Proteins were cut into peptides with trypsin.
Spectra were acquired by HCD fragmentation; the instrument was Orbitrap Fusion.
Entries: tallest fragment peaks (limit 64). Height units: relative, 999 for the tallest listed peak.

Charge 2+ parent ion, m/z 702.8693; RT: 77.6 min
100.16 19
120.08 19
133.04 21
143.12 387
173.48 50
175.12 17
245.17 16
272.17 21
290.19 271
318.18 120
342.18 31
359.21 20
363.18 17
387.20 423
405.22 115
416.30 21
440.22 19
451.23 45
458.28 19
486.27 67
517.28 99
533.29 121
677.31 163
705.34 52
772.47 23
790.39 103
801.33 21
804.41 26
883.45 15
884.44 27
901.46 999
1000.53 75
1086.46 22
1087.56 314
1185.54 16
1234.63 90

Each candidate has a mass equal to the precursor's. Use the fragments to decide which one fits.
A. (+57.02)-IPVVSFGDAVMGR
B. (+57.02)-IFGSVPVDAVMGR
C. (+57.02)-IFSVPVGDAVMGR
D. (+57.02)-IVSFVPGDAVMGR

Candidate C.

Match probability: 90%
Interpreted peaks:
imm(F): 120.08
a1: 143.12
y1: 175.12
a2: 290.19
b2: 318.18
y3: 363.18
b3-H2O: 387.20
b3: 405.22
PVGDA internal: 440.22
y9^2+: 451.23
b4-H2O: 486.27
y5: 533.29
y7: 705.34
y8: 804.41
y9-H2O: 883.45
y9-NH3: 884.44
y9: 901.46
y10: 1000.53
y11: 1087.56
y12: 1234.63